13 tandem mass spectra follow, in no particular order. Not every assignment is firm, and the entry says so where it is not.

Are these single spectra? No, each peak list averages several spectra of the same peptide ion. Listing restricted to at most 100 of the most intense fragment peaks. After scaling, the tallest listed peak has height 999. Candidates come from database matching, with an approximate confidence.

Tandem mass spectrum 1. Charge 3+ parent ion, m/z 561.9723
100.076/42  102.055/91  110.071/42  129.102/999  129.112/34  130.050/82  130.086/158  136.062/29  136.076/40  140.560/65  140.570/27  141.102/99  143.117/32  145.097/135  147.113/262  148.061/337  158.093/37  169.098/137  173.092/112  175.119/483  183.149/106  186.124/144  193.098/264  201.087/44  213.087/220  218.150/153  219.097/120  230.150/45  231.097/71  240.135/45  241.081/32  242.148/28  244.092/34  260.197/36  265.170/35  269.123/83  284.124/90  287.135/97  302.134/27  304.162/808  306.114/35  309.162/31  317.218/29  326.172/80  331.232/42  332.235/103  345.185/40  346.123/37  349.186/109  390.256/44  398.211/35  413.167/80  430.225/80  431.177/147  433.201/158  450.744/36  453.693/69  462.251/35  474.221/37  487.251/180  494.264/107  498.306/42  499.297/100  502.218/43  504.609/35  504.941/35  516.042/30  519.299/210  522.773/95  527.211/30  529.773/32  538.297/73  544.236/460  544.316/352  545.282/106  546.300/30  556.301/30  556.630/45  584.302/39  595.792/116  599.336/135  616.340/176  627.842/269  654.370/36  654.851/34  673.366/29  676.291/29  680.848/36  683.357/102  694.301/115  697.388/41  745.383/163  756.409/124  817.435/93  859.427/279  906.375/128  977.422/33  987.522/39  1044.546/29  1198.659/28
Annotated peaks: {"y1": 147.113, "y2": 260.197, "y3": 317.218, "y6": 616.340, "y7": 745.383, "y8": 859.427, "y9": 987.522, "y9²⁺": 494.264, "y11²⁺": 599.336, "y13²⁺": 756.409, "y13³⁺": 504.609, "y14³⁺": 538.297, "b2": 173.092, "b4": 487.251, "b5": 584.302, "b6": 697.388, "y1-H2O": 129.102, "y1-NH3": 130.086, "y12-H2O²⁺": 683.357, "a2": 145.097, "precursor-NH3³⁺": 556.301, "immonium E": 102.055, "y13³⁺ 13C": 504.941, "precursor-NH3³⁺ 13C": 556.630}
Peptide: ATKE(cam)PIKNEANNGLK, probability 80% / ATK(cam)EPIKNEANNGLK, probability 10% / (cam)-ATKEPIKNEANNGLK, probability 10%
Localization is not certain.

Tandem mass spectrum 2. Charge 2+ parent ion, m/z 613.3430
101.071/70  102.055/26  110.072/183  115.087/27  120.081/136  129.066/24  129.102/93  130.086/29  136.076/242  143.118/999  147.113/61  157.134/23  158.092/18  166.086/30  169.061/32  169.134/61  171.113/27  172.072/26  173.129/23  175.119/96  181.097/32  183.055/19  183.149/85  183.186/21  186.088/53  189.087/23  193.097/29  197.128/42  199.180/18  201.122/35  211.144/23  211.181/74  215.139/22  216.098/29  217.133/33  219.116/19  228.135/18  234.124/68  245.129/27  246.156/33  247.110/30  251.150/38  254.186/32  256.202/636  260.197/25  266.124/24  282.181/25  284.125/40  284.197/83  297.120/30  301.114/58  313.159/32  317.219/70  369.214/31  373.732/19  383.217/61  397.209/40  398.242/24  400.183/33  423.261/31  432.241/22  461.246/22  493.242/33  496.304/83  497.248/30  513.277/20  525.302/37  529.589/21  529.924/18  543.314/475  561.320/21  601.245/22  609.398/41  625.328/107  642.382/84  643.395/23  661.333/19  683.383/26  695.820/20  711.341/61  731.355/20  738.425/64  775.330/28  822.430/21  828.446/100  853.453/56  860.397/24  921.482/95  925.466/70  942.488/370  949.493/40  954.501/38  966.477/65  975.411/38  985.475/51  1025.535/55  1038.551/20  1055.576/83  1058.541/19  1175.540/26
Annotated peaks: {"y1": 147.113, "y2": 260.197, "y3": 317.219, "y5": 543.314, "y6": 642.382, "y8": 828.446, "y9": 942.488, "y10": 1055.576, "b1": 171.113, "b2": 284.197, "b3": 398.242, "y1-H2O": 129.102, "y1-NH3": 130.086, "y5-H2O": 525.302, "y9-NH3": 925.466, "y10-NH3": 1038.551, "a1": 143.118, "a2": 256.202, "internal-VP-CO": 169.134, "internal-NG": 172.072, "internal-VP": 197.128, "internal-IN": 228.135, "internal-PEG": 284.125, "internal-NGE": 301.114, "internal-PEGL": 397.209, "internal-NGEV": 400.183, "immonium E": 102.055, "y6 13C": 643.395}
Peptide: (cam)-IINGEVPEGLK, probability 99%

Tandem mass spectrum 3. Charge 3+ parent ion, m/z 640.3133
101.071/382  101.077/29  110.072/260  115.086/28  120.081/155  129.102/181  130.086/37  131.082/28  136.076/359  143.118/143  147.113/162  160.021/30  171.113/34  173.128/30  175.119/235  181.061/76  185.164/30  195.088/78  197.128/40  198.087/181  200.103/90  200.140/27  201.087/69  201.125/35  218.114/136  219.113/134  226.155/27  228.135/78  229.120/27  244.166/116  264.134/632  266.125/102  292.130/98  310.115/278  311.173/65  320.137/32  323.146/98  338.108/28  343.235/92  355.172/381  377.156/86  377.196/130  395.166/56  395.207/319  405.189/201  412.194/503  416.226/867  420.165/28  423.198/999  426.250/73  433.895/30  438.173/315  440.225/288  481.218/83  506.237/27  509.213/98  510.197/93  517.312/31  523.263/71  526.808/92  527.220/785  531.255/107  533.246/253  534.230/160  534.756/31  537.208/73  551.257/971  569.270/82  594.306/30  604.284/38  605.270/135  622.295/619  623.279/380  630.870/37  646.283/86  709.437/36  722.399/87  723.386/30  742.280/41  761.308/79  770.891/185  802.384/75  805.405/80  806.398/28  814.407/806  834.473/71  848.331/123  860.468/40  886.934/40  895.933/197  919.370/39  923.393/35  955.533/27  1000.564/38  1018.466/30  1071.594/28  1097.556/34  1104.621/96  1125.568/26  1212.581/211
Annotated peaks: {"y1": 175.119, "y4": 416.226, "y5": 531.255, "y5²⁺": 266.125, "y6": 646.283, "y7": 761.308, "y8": 848.331, "y9": 919.370, "y10": 1018.466, "y15²⁺": 770.891, "y16²⁺": 814.407, "y17²⁺": 895.933, "b2": 292.130, "b9": 1000.564, "b10": 1071.594, "y4-NH3²⁺": 200.103, "y16-H2O²⁺": 805.405, "y17-H2O²⁺": 886.934, "a1": 101.071, "a2": 264.134, "immonium Y": 136.076}
Peptide: (cam)-AYSGVRPLVASDDDPSGR, probability 99%

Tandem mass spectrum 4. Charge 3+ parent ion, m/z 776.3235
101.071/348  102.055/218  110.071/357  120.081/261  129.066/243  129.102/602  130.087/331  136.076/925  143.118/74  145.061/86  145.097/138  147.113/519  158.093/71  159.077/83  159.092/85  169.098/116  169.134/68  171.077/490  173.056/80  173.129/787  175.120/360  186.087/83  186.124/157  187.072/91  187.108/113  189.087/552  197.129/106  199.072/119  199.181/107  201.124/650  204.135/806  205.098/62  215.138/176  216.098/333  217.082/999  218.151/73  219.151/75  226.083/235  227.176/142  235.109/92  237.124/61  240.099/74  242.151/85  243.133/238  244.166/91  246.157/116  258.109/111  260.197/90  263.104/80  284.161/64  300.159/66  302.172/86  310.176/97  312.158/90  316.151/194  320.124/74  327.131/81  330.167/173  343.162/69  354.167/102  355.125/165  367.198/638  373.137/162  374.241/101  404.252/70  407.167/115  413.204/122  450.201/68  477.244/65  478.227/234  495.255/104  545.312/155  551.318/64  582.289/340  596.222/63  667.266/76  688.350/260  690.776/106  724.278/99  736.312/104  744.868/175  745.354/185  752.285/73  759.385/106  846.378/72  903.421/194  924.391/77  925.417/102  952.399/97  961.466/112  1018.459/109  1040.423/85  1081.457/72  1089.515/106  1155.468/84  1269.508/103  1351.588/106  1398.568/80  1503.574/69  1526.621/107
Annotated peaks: {"y1": 147.113, "y2": 204.135, "y3": 367.198, "y4": 495.255, "y5": 582.289, "y6": 745.354, "y8": 903.421, "y9": 1018.459, "y10": 1155.468, "y11": 1269.508, "b2": 217.082, "b3": 330.167, "y1-H2O": 129.102, "y1-NH3": 130.087, "y2-H2O": 186.124, "y2-NH3": 187.108, "y4-H2O": 477.244, "y4-NH3": 478.227, "y12-NH3²⁺": 690.776, "b2-H2O": 199.072, "b3-H2O": 312.158, "a2": 189.087, "a3": 302.172, "internal-NEV": 343.162, "internal-ENE-H2O": 355.125, "internal-ENE": 373.137, "immonium Q": 101.071, "immonium E": 102.055, "immonium Y": 136.076}
Peptide: TDIENEVEQNDDGTYSQYGK with a sodium ion in place of a proton (+21.982 Da); the site is not settled, probability 99%

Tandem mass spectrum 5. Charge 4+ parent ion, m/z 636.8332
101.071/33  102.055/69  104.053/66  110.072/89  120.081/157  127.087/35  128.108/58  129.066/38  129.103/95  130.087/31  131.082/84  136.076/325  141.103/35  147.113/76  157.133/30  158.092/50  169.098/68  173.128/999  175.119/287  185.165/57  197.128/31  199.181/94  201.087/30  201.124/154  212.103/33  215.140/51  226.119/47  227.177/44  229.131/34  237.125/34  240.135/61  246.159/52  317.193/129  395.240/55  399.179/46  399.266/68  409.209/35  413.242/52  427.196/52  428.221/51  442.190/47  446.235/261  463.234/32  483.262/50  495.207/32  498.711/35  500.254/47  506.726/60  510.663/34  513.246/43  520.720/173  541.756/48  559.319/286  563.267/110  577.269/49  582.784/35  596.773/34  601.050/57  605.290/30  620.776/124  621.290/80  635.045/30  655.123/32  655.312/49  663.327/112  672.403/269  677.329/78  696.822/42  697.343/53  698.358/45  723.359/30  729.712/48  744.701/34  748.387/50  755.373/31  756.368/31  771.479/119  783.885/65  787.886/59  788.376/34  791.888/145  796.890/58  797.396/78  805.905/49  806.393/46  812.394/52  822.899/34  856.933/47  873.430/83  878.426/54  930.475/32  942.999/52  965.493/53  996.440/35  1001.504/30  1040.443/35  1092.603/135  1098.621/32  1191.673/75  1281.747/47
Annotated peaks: {"y1": 175.119, "y2": 246.159, "y3": 317.193, "y4": 446.235, "y5": 559.319, "y6": 672.403, "y7": 771.479, "y10": 1092.603, "y11": 1191.673, "b2": 201.124, "y1-NH3": 158.092, "y2-NH3": 229.131, "y4-H2O": 428.221, "y17-NH3²⁺": 965.493, "a2": 173.128, "internal-PA-CO": 141.103, "internal-PA": 169.098, "internal-IT-H2O": 197.128, "internal-LL-CO": 199.181, "internal-EA": 201.087, "internal-IT": 215.140, "internal-GPA": 226.119, "internal-LL": 227.177, "internal-PAA": 240.135, "immonium E": 102.055, "immonium F": 120.081, "immonium Y": 136.076}
Peptide: SITGPAAFIETNIVGTYVLLEAAR plus a potassium ion in place of a proton (+37.956 Da), site not determined, probability 90%

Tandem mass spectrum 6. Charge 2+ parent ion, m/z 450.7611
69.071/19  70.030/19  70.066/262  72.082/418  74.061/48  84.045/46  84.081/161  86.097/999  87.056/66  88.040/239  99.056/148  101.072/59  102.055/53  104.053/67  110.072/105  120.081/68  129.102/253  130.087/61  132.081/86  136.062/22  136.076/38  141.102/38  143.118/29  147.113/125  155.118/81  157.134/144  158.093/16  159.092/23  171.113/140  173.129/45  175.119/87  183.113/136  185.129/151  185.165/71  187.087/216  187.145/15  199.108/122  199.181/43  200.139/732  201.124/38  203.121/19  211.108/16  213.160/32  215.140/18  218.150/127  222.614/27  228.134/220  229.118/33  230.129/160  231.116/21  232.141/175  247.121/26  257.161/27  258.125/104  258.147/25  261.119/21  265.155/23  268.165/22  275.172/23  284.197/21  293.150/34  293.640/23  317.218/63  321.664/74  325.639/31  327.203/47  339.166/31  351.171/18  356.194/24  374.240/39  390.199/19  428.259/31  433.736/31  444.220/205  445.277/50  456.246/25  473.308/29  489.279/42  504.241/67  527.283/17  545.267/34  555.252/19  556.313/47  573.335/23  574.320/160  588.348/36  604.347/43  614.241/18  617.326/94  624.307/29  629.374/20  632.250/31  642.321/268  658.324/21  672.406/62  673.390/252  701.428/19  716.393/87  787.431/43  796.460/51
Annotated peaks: {"y1": 147.113, "y2": 218.150, "y3": 317.218, "y4": 445.277, "y5": 574.320, "y6": 673.390, "b2": 228.134, "b3": 327.203, "b4": 456.246, "y1-H2O": 129.102, "y1-NH3": 130.087, "y2-NH3": 201.124, "b2-NH3": 211.108, "a1": 87.056, "a2": 200.139, "immonium V": 72.082, "immonium Q-NH3": 84.045, "immonium K-NH3": 84.081, "immonium L/I": 86.097, "immonium Q": 101.072}
Peptide: NLVQ(deam)QVAK, probability 98%

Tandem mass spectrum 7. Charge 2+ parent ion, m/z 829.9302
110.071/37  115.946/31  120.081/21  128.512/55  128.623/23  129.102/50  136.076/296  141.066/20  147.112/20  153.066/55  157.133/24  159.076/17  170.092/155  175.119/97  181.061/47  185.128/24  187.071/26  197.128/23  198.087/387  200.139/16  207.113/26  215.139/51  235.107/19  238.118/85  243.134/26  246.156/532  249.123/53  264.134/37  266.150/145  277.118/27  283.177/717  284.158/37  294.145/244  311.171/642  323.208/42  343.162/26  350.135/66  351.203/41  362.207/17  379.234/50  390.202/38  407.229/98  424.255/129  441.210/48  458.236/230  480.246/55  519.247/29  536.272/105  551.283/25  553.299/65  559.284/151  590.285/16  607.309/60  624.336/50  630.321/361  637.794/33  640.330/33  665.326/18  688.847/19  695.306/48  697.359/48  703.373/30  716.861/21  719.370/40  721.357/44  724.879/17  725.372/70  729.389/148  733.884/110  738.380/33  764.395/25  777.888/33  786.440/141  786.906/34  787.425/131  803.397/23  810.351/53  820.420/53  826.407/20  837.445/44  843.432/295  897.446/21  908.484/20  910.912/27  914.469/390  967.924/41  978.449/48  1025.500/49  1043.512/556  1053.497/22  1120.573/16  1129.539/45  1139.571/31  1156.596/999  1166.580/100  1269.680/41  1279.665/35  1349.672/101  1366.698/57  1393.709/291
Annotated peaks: {"y1": 175.119, "y2": 246.156, "y4": 458.236, "y5": 559.284, "y6": 630.321, "y7": 729.389, "y8": 843.432, "y9": 914.469, "y10": 1043.512, "y11": 1156.596, "y12": 1269.680, "y4-NH3": 441.210, "y8-NH3": 826.407, "y9-NH3": 897.446, "y10-H2O": 1025.500, "y11-NH3": 1139.571, "y13-NH3": 1366.698, "internal-DA-CO": 159.076, "internal-DA": 187.071, "internal-IE-CO": 215.139, "internal-IE": 243.134}
Peptide: KM(ox)NIIEANVATPDAR, probability 99%

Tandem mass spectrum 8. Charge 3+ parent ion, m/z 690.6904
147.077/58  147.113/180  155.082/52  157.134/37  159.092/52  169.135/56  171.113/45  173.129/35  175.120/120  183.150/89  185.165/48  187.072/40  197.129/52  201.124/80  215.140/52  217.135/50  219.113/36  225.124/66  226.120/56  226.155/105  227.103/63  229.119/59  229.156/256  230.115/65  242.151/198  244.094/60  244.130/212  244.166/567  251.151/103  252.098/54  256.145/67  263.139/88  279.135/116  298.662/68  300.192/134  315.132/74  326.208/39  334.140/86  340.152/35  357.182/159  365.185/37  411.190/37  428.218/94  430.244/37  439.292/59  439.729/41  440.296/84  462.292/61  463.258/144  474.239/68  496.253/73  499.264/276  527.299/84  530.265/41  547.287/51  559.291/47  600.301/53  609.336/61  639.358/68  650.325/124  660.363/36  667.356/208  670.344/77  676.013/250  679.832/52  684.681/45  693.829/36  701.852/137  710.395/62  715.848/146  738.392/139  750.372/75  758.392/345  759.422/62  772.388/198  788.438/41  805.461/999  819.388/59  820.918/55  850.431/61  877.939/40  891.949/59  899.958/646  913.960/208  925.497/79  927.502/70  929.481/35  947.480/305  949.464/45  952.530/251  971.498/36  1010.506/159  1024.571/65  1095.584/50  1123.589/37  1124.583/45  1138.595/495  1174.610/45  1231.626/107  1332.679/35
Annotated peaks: {"y7": 850.431, "y8": 947.480, "y8²⁺": 474.239, "y10²⁺": 559.291, "y11": 1174.610, "y12": 1231.626, "y13": 1332.679, "b5": 499.264, "b6²⁺": 298.662, "b7": 667.356, "b8": 738.392, "b12": 1010.506, "b13": 1123.589, "b7-NH3": 650.325, "b10-H2O²⁺": 439.729, "a7": 639.358, "a8": 710.395, "a13": 1095.584, "precursor-H2O³⁺": 684.681, "immonium W": 159.092, "b13 13C": 1124.583}
Peptide: RAEAAPAATGGGIPGMLPWPK plus a sodium ion in place of a proton (+21.982 Da), site not determined, probability 99%

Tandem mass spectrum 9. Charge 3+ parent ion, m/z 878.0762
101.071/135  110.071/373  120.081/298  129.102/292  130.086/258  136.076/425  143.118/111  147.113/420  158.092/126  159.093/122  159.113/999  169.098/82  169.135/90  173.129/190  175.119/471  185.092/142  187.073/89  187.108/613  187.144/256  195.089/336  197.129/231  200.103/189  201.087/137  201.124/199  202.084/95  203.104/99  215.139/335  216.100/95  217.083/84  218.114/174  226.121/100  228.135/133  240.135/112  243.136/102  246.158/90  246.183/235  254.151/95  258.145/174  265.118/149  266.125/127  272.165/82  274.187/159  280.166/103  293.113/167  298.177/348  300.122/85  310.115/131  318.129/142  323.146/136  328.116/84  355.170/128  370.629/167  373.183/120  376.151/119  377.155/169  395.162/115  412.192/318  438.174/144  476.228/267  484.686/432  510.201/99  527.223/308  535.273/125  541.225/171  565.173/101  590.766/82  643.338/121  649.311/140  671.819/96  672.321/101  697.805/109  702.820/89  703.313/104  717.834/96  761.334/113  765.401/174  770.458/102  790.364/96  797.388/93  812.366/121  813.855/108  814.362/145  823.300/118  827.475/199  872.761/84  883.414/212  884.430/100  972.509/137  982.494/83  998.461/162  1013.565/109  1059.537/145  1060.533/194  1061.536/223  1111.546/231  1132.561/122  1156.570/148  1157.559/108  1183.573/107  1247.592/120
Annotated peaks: {"y1": 147.113, "y2": 246.183, "y5": 535.273, "y6": 649.311, "y7": 812.366, "y8": 883.414, "y9": 982.494, "b2": 187.108, "b3": 258.145, "y1-H2O": 129.102, "y1-NH3": 130.086, "y14-H2O²⁺": 717.834, "b2-H2O": 169.098, "b3-H2O": 240.135, "a2": 159.113, "immonium Q": 101.071, "immonium Y": 136.076, "y8 13C": 884.430}
Peptide: SVANSQDIDLVVDANAVAYNSSDVK with a potassium ion in place of a proton (+37.956 Da) (unlocalised), probability 90%

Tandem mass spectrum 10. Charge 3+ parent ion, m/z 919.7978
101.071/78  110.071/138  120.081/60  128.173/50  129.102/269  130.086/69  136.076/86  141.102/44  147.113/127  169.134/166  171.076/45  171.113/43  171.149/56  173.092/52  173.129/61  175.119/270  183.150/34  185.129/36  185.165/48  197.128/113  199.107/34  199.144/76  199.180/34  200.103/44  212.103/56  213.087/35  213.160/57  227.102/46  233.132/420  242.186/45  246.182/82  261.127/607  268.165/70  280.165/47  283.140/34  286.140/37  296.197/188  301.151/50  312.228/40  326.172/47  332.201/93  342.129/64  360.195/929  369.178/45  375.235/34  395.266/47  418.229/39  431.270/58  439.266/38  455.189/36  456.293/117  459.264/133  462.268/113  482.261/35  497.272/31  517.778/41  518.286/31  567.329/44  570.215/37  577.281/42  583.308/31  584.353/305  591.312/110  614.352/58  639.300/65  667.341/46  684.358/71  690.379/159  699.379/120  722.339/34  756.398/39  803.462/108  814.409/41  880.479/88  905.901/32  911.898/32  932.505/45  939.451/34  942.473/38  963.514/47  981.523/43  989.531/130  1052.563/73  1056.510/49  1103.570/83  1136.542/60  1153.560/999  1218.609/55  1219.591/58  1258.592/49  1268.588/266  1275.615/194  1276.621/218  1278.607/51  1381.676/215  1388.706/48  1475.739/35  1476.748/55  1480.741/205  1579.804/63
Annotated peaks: {"y1": 175.119, "y3": 375.235, "y4": 462.268, "y5": 591.312, "y6": 690.379, "y7": 803.462, "y8": 932.505, "y9": 989.531, "y10": 1103.570, "y11": 1218.609, "y12": 1275.615, "y13": 1388.706, "y14": 1475.739, "y18²⁺": 939.451, "y24²⁺": 1258.592, "b2": 242.186, "b5": 583.308, "b6": 684.358, "b8": 880.479, "b9": 981.523, "b10": 1052.563, "y22-H2O²⁺": 1136.542, "b9-H2O": 963.514, "b9-H2O²⁺": 482.261, "b10-H2O²⁺": 517.778, "internal-IGD": 286.140, "internal-PED": 342.129, "internal-PEDTPV": 639.300, "b10-H2O²⁺ 13C": 518.286, "y12 13C": 1276.621, "y14 13C": 1476.748}
Peptide: KLPEDTPVTAQ(deam)TSIGDNGEIVESTVR, probability 98%

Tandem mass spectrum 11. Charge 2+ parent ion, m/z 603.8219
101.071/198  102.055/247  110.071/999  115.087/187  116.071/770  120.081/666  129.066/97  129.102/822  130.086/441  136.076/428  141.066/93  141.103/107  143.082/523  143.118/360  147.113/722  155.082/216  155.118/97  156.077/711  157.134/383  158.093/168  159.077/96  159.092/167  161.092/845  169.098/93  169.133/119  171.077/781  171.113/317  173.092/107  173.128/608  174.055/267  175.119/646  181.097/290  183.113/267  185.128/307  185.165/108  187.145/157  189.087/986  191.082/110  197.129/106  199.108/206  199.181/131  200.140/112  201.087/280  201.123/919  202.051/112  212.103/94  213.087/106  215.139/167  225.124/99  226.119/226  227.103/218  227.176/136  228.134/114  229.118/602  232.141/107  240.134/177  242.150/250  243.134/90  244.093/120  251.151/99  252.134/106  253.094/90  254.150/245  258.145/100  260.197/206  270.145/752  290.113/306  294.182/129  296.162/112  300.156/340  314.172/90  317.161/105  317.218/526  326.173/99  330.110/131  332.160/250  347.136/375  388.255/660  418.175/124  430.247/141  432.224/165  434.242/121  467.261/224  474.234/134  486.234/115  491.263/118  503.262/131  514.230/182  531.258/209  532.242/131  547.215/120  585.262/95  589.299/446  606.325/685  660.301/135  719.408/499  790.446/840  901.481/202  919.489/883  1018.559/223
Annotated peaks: {"y1": 147.113, "y2": 260.197, "y3": 317.218, "y4": 388.255, "y5": 606.325, "y6": 719.408, "y7": 790.446, "y8": 919.489, "y9": 1018.559, "b2": 189.087, "y1-H2O": 129.102, "y1-NH3": 130.086, "y5-NH3": 589.299, "y8-H2O": 901.481, "b2-H2O": 171.077, "b3-H2O": 270.145, "a2": 161.092, "internal-AGI": 242.150, "internal-EAI-H2O": 296.162, "internal-VEA": 300.156, "internal-EAI": 314.172, "internal-W(diox)AG": 347.136, "internal-AIW(diox)A": 474.234, "internal-EAIW(diox)": 532.242, "immonium E": 102.055, "immonium W": 159.092}
Peptide: STVEAIW(diox)AGIK, probability 99%

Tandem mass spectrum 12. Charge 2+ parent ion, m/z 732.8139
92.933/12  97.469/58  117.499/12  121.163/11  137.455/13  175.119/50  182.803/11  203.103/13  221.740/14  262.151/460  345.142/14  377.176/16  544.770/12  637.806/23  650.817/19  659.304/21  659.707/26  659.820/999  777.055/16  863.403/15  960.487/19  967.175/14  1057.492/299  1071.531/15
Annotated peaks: {"y1": 175.119, "y2": 262.151, "y3": 377.176}
Peptide: MEPVGEC(cam)REDSR, probability 90%

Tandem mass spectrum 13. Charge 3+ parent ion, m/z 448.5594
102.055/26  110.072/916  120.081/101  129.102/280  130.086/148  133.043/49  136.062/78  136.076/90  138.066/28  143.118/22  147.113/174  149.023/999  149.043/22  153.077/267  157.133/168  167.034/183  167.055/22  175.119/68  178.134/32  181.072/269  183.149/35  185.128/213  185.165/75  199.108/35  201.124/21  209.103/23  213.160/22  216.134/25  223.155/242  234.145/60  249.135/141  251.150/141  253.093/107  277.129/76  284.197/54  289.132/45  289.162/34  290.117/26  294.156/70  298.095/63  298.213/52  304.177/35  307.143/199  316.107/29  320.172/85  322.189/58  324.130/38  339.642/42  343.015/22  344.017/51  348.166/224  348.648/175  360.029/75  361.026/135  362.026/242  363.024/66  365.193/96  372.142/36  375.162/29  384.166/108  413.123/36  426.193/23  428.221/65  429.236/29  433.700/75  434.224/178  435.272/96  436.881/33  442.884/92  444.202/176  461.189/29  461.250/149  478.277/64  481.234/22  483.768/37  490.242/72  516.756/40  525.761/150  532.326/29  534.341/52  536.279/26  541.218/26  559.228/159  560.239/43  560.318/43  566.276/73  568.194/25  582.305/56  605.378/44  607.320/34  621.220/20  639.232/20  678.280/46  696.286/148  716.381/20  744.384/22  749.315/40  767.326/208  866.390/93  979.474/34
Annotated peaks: {"y1": 147.113, "y2": 307.143, "y3": 444.202, "y4": 559.228, "y5": 696.286, "y5²⁺": 348.648, "y6": 767.326, "y6²⁺": 384.166, "y7": 866.390, "y7²⁺": 433.700, "y8": 979.474, "y8²⁺": 490.242, "y9²⁺": 525.761, "y10²⁺": 582.305, "b1": 181.072, "b2": 294.156, "b3": 365.193, "b4": 478.277, "y1-H2O": 129.102, "y1-NH3": 130.086, "y2-H2O": 289.132, "y2-NH3": 290.117, "y3-H2O": 426.193, "y4-H2O": 541.218, "y5-H2O": 678.280, "y5-H2O²⁺": 339.642, "y6-H2O": 749.315, "y6-H2O²⁺": 375.162, "y8-H2O²⁺": 481.234, "y9-H2O²⁺": 516.756, "a1": 153.077, "precursor-NH3³⁺": 442.884, "internal-IA-CO": 157.133, "internal-IA": 185.128, "internal-LV-CO": 185.165, "internal-AH": 209.103, "internal-LV": 213.160, "internal-HD": 253.093, "internal-ALV": 284.197, "internal-HC(cam)": 298.095, "internal-IAL": 298.213, "internal-AHD": 324.130, "internal-DHC(cam)": 413.123, "internal-AHDH": 461.189, "immonium H": 110.072, "immonium C(cam)": 133.043, "y4 13C": 560.239}
Peptide: (carb)-HIALVAHDHC(cam)K, probability 99%

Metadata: Sample source (organism): Escherichia coli. Ion dissociation was performed by HCD.